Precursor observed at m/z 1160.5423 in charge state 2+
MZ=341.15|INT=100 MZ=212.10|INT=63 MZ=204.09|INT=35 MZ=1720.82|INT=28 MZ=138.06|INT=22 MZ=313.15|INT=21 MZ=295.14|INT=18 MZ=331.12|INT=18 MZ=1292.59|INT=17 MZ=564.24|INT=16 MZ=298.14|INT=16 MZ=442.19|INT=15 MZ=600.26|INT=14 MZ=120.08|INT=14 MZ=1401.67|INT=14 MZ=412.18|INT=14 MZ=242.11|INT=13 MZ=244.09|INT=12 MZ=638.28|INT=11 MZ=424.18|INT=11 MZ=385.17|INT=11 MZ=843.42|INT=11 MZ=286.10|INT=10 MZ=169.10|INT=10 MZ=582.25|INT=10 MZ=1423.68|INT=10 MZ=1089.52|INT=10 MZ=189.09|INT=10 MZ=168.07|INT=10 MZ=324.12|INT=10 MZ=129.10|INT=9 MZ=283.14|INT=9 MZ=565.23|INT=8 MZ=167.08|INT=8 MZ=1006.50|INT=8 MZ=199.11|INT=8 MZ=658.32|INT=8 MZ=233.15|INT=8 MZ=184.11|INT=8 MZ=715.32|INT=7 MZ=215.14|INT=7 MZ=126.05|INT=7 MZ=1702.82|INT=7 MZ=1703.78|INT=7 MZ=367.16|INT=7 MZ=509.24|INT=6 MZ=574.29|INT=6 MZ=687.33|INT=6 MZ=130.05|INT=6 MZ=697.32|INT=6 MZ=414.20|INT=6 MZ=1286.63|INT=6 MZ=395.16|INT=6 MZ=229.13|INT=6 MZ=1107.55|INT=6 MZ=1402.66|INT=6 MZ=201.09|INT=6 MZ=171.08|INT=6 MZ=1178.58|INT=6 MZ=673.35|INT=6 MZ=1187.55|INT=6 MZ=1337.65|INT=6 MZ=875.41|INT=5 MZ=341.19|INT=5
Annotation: 1720.82: y18, 600.26: b6, 242.11: b3-18, 582.25: b6-18, 1423.68: y15, 1006.50: y10, 233.15: y2, 215.14: y2-18, 1702.82: y18-18, 1703.78: y18-17, 697.32: b7, 1107.55: y11, 1178.58: y12
Call: ASTPNEPAESGTATKGSEAVDSTL
Probability: 90%
Mods: none
Molecular formula: C94H154N26O42
Mass error: -0.6 ppm
Matched intensity: 16%
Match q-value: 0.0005
Neutral mass: 2319.070 Da
Order not fixed by the main ion series: A1-E6, A8-E9, S10-T12, K15-S22, T23-L24

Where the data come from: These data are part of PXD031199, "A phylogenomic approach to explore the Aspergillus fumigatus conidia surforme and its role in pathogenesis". enzyme=trypsin. Which instrument? Q Exactive HF.